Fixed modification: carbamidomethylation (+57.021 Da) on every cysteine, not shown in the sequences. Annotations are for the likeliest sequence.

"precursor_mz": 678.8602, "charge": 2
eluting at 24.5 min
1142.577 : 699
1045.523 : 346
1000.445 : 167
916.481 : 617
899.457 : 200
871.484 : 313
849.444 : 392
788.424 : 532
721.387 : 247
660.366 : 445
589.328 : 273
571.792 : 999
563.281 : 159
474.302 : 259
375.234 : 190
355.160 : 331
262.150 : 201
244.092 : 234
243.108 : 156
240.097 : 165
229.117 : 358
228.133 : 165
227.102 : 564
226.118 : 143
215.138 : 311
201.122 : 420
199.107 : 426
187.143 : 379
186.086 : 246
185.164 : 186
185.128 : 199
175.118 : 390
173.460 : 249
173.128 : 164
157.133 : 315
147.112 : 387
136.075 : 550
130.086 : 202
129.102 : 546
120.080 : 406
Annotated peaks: 175.12 = y1 +R, 262.15 = y2 +S, 375.23 = y3 +I, 474.30 = y4 +V, 589.33 = y5 +D, 660.37 = y6 +A, 788.42 = y7 +Q, 916.48 = y8 +Q, 1045.52 = y9 +E, 1142.58 = y10 +P, 571.79 = y10++, 215.14 = b2 +LT, 899.46 = y8-NH3, 563.28 = y10-NH3++, 187.14 = a2, 173.13 = internal IS-CO, 199.11 = internal TP, 201.12 = internal IS, 227.10 = internal PE, 355.16 = internal PEQ
Peptide candidates:
  LTPEQQADVISR (99%)
Chemical formula: C57H97N17O21; Error: +1.0 ppm; Cleavages seen: 10 of 11; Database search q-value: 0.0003

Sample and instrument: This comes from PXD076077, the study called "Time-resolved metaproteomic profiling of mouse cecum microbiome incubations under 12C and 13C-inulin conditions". Digested with trypsin. Fragment spectra were generated by HCD and measured on Orbitrap Fusion.